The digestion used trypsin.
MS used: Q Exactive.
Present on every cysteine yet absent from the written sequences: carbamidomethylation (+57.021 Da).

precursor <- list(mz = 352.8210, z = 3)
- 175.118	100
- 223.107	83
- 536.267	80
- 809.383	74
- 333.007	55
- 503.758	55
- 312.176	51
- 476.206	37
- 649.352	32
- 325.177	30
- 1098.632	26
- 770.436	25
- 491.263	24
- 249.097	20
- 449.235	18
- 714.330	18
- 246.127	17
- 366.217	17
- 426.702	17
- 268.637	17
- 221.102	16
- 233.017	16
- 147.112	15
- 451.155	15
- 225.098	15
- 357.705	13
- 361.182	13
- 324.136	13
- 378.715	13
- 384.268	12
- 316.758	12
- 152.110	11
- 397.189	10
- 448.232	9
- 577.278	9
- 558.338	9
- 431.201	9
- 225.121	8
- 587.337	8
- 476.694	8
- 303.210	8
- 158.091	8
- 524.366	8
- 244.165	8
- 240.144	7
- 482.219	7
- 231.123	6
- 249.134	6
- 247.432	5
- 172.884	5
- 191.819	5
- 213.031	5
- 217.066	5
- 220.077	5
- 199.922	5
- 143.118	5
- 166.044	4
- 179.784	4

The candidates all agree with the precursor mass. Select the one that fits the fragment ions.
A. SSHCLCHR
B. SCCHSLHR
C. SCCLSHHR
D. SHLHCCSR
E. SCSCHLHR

(C)
Count the b and y ions that match: 2 for A, 5 for B, 9 for C, 2 for D and 3 for E.

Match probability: 99%
Annotation: 158.09 is y1-17 | 175.12 is y1 | 220.08 is a2 | 225.10 is internal-SH | 225.12 is y3^2+ | 268.64 is y4^2+ | 312.18 is y2 | 325.18 is y5^2+ | 449.24 is y3 | 476.21 is y7-18^2+ | 476.69 is y7-17^2+ | 536.27 is y4 | 649.35 is y5 | 809.38 is y6